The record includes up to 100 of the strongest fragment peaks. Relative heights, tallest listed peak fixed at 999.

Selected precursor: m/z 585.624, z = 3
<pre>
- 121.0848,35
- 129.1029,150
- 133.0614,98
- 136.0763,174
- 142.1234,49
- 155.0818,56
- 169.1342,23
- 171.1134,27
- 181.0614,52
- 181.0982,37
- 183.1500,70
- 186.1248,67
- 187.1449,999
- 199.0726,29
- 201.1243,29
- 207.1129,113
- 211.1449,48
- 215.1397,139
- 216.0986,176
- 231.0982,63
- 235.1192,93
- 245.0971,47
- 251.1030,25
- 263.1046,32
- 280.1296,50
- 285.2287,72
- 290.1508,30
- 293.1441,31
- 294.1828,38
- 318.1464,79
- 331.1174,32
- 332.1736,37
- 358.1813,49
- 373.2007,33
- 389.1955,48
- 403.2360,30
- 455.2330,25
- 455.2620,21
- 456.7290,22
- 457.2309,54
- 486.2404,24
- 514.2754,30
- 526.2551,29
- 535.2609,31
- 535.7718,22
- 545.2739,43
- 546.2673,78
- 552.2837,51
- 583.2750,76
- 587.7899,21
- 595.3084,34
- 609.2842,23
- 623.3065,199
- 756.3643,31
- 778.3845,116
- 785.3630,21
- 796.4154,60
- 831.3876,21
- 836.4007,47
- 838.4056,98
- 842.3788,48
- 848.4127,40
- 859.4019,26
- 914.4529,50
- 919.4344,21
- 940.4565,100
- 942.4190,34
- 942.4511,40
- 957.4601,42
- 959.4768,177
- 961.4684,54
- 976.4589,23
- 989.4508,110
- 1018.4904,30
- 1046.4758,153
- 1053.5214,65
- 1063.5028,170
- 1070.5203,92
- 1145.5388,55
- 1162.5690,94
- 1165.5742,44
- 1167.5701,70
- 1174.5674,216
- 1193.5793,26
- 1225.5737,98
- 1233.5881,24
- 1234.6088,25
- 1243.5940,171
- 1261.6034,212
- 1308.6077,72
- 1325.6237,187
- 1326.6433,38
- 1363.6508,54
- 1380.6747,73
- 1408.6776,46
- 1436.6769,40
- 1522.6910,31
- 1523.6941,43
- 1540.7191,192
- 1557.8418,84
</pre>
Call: TLSQYSRYGFGKSFN
Confidence: near certain, 99%
PTMs: none; Formula: C80H115N21O24; Theoretical neutral mass: 1753.8424 Da; Share of listed intensity explained: 31%; Bond coverage: 8 of 14; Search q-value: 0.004; Protein match: Ameloblastin (AMBN, Q9NP70); Order taken from the database: T1-L2, S3-Q4, S6-R7, G9-F10, G11-S13
Peak identities: 133.0614: y1+ | 280.1296: y2+ | 552.2837: y5+ | 756.3643: y7+ | 919.4344: y8+ | 1162.5690: y10+ | 1325.6237: y11+ | 1540.7191: y13+ | 215.1397: b2+ | 263.1046: y2-NH3+ | 1145.5388: y10-NH3+ | 1308.6077: y11-NH3+ | 1436.6769: y12-NH3+ | 1523.6941: y13-NH3+ | 187.1449: a2+ | 535.2609: internal QYSR | 136.0763: Imm-Y

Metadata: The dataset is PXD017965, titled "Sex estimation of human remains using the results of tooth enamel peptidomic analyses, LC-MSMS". Sampled organism(s): Homo sapiens. Sample conditions: material: tooth enamel (archaeological remains). Protease digestion: not performed. The peptides were measured on Q Exactive.